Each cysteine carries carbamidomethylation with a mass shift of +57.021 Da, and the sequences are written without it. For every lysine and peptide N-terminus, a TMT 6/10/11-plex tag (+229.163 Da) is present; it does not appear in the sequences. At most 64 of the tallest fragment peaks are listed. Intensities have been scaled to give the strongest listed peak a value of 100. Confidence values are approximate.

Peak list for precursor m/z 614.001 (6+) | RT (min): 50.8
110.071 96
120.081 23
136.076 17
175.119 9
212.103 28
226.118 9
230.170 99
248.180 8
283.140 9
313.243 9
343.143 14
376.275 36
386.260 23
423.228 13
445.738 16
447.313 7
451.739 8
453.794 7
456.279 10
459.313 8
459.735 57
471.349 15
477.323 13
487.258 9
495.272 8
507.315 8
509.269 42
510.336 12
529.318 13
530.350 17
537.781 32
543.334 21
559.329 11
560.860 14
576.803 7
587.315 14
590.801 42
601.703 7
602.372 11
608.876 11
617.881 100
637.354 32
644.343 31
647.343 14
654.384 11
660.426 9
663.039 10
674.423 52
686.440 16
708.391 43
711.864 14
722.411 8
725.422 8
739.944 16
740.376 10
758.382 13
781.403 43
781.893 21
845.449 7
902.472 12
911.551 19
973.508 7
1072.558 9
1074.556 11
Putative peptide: ALN[+0.9840]DHHVYLEGTLLKPNMVTAGHACTK
Posterior probability: 0.95
Next best: -
Modified residues: deamidation on N3
Theoretical neutral mass: 3677.9630 Da
Bond coverage: 19 of 26
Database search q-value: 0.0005
Protein's organism: Mus musculus
Neutral mass: 3677.962 Da
Order not shown by the fragments: A1-N3, T12-K15, P16-M18
Fragment matches: 110.071 is imm(H); 136.076 is imm(Y); 212.103 is PN internal; 230.170 is intact tag; 343.143 is PNM internal; 376.275 is y1; 423.228 is y5++; 451.739 is y6++; 459.313 is y2-H2O; 459.735 is b6++; 471.349 is LK internal; 477.323 is y2; 487.258 is y7++; 509.269 is b7++; 529.318 is b3; 537.781 is y8++; 587.315 is y9++; 590.801 is b8++; 637.354 is y3; 644.343 is b4; 647.343 is b9++; 708.391 is y4; 711.864 is b10++; 740.376 is b11++; 758.382 is y12++; 781.403 is b5; 781.893 is b12-H2O++; 845.449 is y5; 902.472 is y6; 973.508 is y7; 1074.556 is y8

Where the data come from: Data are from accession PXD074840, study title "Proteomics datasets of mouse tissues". Taxon: Mus musculus. Experimental condition: strain: C57BL/6N; sex: male and female mixed in TMT set. Proteins were subjected to digestion with trypsin. Instrument: Orbitrap Exploris 240; fragmentation: HCD.